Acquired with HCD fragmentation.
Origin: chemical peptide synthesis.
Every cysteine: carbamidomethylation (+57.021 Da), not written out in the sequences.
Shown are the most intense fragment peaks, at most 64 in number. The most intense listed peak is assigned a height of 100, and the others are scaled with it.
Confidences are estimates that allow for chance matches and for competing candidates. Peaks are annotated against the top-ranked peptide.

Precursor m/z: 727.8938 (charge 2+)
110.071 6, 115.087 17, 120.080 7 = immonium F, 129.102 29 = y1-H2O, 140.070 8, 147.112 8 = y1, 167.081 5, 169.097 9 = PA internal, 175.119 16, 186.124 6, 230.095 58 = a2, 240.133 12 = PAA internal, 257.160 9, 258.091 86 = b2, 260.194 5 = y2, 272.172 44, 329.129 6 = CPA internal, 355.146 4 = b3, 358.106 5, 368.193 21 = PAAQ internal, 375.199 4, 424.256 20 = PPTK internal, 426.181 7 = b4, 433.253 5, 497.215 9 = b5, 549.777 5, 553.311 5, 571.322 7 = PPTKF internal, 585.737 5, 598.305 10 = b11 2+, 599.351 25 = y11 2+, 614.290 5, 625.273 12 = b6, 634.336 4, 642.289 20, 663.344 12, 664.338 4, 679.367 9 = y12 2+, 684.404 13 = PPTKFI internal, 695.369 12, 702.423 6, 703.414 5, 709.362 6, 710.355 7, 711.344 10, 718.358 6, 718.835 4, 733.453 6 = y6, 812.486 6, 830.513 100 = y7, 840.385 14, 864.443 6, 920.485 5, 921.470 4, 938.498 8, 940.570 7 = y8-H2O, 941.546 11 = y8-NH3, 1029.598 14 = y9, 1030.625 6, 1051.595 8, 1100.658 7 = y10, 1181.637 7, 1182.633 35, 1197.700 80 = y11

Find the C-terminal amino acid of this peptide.
Lysine (K)

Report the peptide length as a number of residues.
A total of 13 residues.

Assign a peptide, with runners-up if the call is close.
#1 PCPAAQPPTKFIK | confident